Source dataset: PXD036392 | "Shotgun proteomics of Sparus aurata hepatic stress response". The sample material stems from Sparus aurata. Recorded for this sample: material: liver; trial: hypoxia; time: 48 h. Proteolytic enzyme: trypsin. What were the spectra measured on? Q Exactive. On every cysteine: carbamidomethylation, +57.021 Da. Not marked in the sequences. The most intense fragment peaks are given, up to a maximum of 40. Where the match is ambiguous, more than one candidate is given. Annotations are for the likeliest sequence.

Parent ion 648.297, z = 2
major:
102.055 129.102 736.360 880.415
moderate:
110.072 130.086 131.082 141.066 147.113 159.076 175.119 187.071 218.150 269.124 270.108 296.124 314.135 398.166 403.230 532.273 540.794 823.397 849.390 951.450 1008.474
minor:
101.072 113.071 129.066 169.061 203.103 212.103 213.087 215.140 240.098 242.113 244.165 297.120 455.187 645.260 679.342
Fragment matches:
147.113 → y1
218.150 → y2
403.230 → y5
532.273 → y6
679.342 → y7
736.360 → y8
823.397 → y9
880.415 → y10
951.450 → y11
1008.474 → y12
159.076 → b2
129.102 → y1-18
130.086 → y1-17
141.066 → b2-18
270.108 → b3-18
398.166 → b5-18
455.187 → b6-18
131.082 → a2
101.072 → GA-28 internal
129.066 → GA internal
169.061 → EG-18 internal
187.071 → EG internal
102.055 → immonium E
Candidate sequences:
1. GTEGAGSGFEGGAAK	confident
Modified residues: none
Theoretical neutral mass: 1294.5790 Da
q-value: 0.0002
Protein: Bridge-like lipid transfer protein family member 3B (BLTP3B, A0A671VSM0)
Taxon: Sparus aurata
Neutral mass: 1294.579 Da
Residues the ladder does not order: G1-T2, G11-A13